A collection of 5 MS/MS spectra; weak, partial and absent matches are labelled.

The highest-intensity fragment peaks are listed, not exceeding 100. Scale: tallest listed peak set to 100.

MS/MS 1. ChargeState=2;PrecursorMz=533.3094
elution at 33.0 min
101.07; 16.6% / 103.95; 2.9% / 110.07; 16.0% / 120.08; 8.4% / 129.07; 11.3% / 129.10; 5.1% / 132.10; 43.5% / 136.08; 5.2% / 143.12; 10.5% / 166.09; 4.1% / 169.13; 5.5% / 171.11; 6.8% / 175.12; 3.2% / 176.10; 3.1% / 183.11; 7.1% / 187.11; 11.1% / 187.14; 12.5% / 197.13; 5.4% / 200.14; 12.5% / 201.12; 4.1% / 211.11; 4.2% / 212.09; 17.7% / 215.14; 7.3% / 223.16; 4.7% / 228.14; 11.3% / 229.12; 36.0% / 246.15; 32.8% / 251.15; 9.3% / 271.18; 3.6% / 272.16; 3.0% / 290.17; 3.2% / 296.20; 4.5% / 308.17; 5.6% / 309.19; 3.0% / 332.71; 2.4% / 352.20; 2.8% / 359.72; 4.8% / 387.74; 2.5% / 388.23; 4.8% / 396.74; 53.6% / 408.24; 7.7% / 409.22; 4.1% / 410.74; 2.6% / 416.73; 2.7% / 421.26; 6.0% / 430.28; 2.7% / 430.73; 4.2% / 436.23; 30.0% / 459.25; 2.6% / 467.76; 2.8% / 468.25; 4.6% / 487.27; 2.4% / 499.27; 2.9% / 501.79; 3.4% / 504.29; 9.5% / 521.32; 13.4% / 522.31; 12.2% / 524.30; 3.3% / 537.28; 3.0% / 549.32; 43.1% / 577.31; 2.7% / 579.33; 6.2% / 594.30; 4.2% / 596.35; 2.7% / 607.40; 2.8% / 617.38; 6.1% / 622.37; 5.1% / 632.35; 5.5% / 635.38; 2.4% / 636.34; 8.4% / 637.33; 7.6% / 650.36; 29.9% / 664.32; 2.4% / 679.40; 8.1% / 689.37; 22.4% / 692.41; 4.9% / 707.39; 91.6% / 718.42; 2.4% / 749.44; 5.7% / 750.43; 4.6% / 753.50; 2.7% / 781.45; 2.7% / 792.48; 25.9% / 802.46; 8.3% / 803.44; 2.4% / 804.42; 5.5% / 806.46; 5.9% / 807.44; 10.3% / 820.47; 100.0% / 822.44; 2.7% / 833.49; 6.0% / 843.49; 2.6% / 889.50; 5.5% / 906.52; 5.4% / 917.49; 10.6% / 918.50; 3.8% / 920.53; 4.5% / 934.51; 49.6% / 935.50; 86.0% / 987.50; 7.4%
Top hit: GAGIHITGLNL, probability 75% / GAGIHITGLNI, probability 25%
Fragment ions, taking the likeliest candidate: y1+ 132.10 | y2+ 246.15 | b2+ 129.07 | b5+ 436.23 | b6+ 549.32 | b7+ 650.36 | b8+ 707.39 | b9+ 820.47 | b9++ 410.74 | b10+ 934.51 | y2-H2O+ 228.14 | y2-NH3+ 229.12 | y7-H2O+ 749.44 | y9-NH3+ 920.53 | b7-H2O+ 632.35 | b8-H2O+ 689.37 | b9-H2O+ 802.46 | b10-NH3+ 917.49 | b10-NH3++ 459.25 | a2+ 101.07 | a5+ 408.24 | a6+ 521.32 | a7+ 622.37 | a8+ 679.40 | a9+ 792.48 | a10+ 906.52 | prec-H2O++ 524.30 | internal-GI-CO 143.12 | internal-GI 171.11 | internal-IT-CO 187.14 | internal-IT-H2O 197.13 | internal-IT 215.14 | internal-IH-CO 223.16 | internal-IH 251.15 | internal-GIH 308.17 | internal-HIT 352.20 | internal-HITG 409.22 | internal-GIHI 421.26 | imm. H 110.07

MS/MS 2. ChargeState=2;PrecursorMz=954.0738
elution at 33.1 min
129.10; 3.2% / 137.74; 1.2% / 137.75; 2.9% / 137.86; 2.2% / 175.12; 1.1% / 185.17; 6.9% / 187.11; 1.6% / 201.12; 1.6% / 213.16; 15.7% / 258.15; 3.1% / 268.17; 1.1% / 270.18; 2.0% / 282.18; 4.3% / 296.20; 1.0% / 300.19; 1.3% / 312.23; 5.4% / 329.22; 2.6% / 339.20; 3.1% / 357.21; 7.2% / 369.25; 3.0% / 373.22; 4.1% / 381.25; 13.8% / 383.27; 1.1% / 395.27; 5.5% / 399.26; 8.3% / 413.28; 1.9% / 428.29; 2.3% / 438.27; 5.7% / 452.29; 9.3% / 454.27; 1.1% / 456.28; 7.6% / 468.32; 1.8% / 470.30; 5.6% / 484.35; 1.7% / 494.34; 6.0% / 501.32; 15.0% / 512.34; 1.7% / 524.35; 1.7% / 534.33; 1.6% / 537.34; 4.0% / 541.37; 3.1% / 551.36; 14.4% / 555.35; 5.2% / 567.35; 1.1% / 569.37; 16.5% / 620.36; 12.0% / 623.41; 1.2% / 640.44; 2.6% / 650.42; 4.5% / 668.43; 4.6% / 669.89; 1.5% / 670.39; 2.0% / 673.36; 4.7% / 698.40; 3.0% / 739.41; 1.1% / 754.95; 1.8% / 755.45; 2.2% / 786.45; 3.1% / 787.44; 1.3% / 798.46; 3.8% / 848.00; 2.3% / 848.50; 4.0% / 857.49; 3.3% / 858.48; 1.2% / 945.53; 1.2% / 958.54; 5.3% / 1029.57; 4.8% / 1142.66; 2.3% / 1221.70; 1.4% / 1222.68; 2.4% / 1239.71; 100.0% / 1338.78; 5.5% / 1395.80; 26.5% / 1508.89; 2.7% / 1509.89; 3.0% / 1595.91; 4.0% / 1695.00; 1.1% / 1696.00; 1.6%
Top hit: IVVSIGVPLATAIGDKPTR, probability 99%
Precursor error: +4.1 ppm | Share of listed intensity explained: 82% | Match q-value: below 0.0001 | Order not shown by the fragments: I1-V2, G14-D15, P17-T18
Fragment ions: y1+ 175.12 | y3+ 373.22 | y4+ 501.32 | y6+ 673.36 | y7+ 786.45 | y8+ 857.49 | y9+ 958.54 | y10+ 1029.57 | y11+ 1142.66 | y12+ 1239.71 | y12++ 620.36 | y13+ 1338.78 | y13++ 669.89 | y14+ 1395.80 | y14++ 698.40 | y15+ 1508.89 | y15++ 754.95 | y16+ 1595.91 | y16++ 798.46 | y17+ 1695.00 | y17++ 848.00 | b2+ 213.16 | b3+ 312.23 | b4+ 399.26 | b5+ 512.34 | b6+ 569.37 | b7+ 668.43 | y12-H2O+ 1221.70 | y12-NH3+ 1222.68 | b4-H2O+ 381.25 | b5-H2O+ 494.34 | b6-H2O+ 551.36 | b7-H2O+ 650.42 | a2+ 185.17 | a5+ 484.35 | a6+ 541.37 | a7+ 640.44 | internal-VS 187.11 | internal-SI 201.12 | internal-SIG 258.15 | internal-IGV 270.18 | internal-PLA 282.18 | internal-VSI 300.19 | internal-VSIG 357.21 | internal-PLATA 454.27 | internal-PLATAI 567.35 | y13++ iso1 670.39 | y15++ iso1 755.45 | y17++ iso1 848.50 | y15+ iso1 1509.89 | y17+ iso1 1696.00

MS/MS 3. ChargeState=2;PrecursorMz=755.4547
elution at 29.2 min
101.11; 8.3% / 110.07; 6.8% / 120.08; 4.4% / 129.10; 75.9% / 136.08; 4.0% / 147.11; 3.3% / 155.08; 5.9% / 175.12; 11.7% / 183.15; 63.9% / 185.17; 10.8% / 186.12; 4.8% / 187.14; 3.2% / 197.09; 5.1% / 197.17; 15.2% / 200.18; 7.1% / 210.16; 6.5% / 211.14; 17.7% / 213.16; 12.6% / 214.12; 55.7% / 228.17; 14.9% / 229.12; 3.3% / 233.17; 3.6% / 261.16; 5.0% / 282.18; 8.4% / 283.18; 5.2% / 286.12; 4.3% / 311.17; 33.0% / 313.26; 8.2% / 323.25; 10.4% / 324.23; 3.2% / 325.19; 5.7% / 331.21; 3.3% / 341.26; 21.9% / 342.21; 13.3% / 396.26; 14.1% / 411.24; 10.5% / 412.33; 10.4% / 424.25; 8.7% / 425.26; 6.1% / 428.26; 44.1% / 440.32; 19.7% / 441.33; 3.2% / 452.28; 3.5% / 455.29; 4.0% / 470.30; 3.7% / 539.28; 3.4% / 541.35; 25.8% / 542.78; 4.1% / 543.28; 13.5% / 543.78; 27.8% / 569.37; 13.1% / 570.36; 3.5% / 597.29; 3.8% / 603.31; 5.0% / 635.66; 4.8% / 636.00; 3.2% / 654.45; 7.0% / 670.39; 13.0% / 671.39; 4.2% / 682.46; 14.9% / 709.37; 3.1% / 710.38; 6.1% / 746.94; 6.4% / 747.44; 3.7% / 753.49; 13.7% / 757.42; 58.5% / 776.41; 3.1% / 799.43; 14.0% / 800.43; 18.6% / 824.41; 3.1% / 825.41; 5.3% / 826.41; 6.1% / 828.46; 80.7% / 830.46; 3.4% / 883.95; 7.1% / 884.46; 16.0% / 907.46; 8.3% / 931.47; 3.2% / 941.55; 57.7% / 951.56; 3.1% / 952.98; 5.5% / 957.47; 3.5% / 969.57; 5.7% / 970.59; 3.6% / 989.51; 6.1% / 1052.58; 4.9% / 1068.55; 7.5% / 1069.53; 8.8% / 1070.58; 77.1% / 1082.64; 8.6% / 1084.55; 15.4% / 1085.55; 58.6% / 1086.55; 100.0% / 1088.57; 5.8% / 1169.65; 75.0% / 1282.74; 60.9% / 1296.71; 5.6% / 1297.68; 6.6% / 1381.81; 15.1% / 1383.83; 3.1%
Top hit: KVIVELASEIPGVR, probability 99%
Precursor error: +1.5 ppm | Share of listed intensity explained: 50% | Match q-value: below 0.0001 | Order not shown by the fragments: G12-V13
Fragment ions: y1+ 175.12 | y3+ 331.21 | y4+ 428.26 | y5+ 541.35 | y6+ 670.39 | y7+ 757.42 | y8+ 828.46 | y9+ 941.55 | y10+ 1070.58 | y11+ 1169.65 | y12+ 1282.74 | y13+ 1381.81 | b2+ 228.17 | b3+ 341.26 | b4+ 440.32 | b5+ 569.37 | b7+ 753.49 | b9+ 969.57 | b10+ 1082.64 | y4-NH3+ 411.24 | y10-H2O+ 1052.58 | b2-H2O+ 210.16 | b2-NH3+ 211.14 | b3-H2O+ 323.25 | b3-NH3+ 324.23 | b9-H2O+ 951.56 | a1+ 101.11 | a2+ 200.18 | a3+ 313.26 | a4+ 412.33 | prec-NH3++ 746.94 | internal-PG 155.08 | internal-VI-CO 185.17 | internal-VI 213.16 | internal-VE 229.12 | internal-IVE 342.21 | internal-IVEL 455.29
Probable co-eluting peptide: VNPIPGMPVNIDNK, charge 2, m/z 754.40; its peaks: y1+ 147.11 | b2+ 214.12 | y2+ 261.16 | b3+ 311.17 | y5+ 603.31 | b7+ 709.37 | y7+ 799.43 | y10+ 1084.55

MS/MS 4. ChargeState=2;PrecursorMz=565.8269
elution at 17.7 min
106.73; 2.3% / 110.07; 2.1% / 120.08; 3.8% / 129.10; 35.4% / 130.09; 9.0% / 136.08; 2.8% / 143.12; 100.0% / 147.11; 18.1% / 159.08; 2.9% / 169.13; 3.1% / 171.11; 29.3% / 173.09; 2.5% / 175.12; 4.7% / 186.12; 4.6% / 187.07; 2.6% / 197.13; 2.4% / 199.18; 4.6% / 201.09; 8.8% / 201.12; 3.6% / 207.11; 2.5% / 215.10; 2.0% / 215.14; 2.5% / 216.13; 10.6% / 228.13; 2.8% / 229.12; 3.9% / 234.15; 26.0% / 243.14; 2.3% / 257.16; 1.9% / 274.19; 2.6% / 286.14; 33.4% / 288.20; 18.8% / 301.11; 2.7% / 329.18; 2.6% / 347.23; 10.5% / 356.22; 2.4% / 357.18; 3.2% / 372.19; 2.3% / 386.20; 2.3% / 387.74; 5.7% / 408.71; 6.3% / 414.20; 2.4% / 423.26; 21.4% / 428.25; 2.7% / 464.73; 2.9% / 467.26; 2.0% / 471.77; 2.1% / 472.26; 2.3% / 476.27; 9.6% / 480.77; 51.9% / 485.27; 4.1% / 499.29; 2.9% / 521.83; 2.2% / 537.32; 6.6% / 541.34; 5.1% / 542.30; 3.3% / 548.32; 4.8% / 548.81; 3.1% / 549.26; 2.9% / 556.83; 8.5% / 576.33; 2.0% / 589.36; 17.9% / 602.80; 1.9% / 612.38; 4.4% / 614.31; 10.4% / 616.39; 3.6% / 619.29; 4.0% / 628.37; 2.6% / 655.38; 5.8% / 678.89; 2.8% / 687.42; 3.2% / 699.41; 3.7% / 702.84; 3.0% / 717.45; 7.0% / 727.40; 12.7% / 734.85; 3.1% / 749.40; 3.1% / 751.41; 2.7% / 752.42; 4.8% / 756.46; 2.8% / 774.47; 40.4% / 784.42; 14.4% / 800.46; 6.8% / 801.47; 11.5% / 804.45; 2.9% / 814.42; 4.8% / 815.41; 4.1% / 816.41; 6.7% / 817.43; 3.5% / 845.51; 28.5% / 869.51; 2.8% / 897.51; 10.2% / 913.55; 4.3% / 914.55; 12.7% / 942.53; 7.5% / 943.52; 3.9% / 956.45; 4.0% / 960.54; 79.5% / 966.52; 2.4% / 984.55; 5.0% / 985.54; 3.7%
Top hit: GIDAGKLEISK, probability 99%
Precursor error: +4.4 ppm | Share of listed intensity explained: 71% | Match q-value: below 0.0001 | Order not shown by the fragments: none
Fragment ions: y1+ 147.11 | y2+ 234.15 | y3+ 347.23 | y4+ 476.27 | y5+ 589.36 | y6+ 717.45 | y7+ 774.47 | y7++ 387.74 | y8+ 845.51 | y8++ 423.26 | y9+ 960.54 | y9++ 480.77 | y10++ 537.32 | b2+ 171.11 | b3+ 286.14 | b4+ 357.18 | b5+ 414.20 | b7+ 655.38 | b8+ 784.42 | b9+ 897.51 | y1-H2O+ 129.10 | y1-NH3+ 130.09 | y2-H2O+ 216.13 | y9-H2O+ 942.53 | y9-NH3+ 943.52 | y9-H2O++ 471.77 | y9-NH3++ 472.26 | a2+ 143.12 | a4+ 329.18 | a5+ 386.20 | a9+ 869.51 | internal-DA-CO 159.08 | internal-GK 186.12 | internal-DA 187.07 | internal-IS 201.12 | internal-LE-CO 215.14 | internal-ID 229.12 | internal-LE 243.14 | internal-AGK 257.16 | internal-DAGK 372.19 | internal-GKLE 428.25

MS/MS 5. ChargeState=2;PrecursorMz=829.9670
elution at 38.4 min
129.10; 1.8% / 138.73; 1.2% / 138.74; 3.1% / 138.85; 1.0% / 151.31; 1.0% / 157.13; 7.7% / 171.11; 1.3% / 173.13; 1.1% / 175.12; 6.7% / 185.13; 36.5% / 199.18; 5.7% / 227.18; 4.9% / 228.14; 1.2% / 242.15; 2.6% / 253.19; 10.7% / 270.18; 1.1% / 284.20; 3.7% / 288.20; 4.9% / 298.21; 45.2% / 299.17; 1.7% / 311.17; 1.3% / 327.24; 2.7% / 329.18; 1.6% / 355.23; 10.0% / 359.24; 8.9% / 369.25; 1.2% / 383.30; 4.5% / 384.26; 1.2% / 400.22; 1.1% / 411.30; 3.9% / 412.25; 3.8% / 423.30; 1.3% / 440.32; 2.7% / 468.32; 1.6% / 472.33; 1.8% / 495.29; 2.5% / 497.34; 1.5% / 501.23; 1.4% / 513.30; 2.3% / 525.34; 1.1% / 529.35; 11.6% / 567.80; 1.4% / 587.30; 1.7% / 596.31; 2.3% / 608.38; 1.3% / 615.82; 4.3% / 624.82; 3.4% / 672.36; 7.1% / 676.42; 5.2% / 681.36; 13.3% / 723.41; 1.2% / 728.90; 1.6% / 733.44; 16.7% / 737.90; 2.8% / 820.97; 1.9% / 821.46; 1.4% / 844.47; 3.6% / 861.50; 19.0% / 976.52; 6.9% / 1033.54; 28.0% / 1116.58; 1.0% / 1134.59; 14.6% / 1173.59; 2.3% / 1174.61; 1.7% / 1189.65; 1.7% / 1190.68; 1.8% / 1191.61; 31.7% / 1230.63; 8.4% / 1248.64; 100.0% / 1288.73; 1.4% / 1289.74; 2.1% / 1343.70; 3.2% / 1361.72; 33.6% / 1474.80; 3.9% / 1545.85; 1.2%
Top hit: IAILGGTGDQGFGLALR, probability 99%
Precursor error: +2.6 ppm | Share of listed intensity explained: 91% | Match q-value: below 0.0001 | Order not shown by the fragments: none
Fragment ions: y1+ 175.12 | y2+ 288.20 | y3+ 359.24 | y4+ 472.33 | y5+ 529.35 | y6+ 676.42 | y7+ 733.44 | y8+ 861.50 | y9+ 976.52 | y10+ 1033.54 | y11+ 1134.59 | y11++ 567.80 | y12+ 1191.61 | y12++ 596.31 | y13+ 1248.64 | y13++ 624.82 | y14+ 1361.72 | y14++ 681.36 | y15+ 1474.80 | y15++ 737.90 | y16+ 1545.85 | b2+ 185.13 | b3+ 298.21 | b4+ 411.30 | b5+ 468.32 | b6+ 525.34 | y8-NH3+ 844.47 | y11-H2O+ 1116.58 | y12-H2O+ 1173.59 | y12-H2O++ 587.30 | y13-H2O+ 1230.63 | y13-H2O++ 615.82 | y14-H2O+ 1343.70 | y14-H2O++ 672.36 | y15-H2O++ 728.90 | b7-H2O+ 608.38 | a2+ 157.13 | a4+ 383.30 | a5+ 440.32 | a6+ 497.34 | prec-H2O++ 820.97 | prec-NH3++ 821.46 | internal-LG 171.11 | internal-IL-CO 199.18 | internal-IL 227.18 | internal-LGG 228.14 | internal-GLA 242.15 | internal-ILG 284.20 | internal-LGGT 329.18 | internal-AILG 355.23

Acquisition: Species in the dataset: Nitratidesulfovibrio vulgaris str. Hildenborough and Methanococcus maripaludis S2. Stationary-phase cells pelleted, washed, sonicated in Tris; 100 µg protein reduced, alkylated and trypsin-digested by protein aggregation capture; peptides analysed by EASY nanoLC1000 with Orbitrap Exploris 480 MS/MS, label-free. Digested with trypsin. Instrument: Orbitrap Exploris 480 (fragmentation by HCD).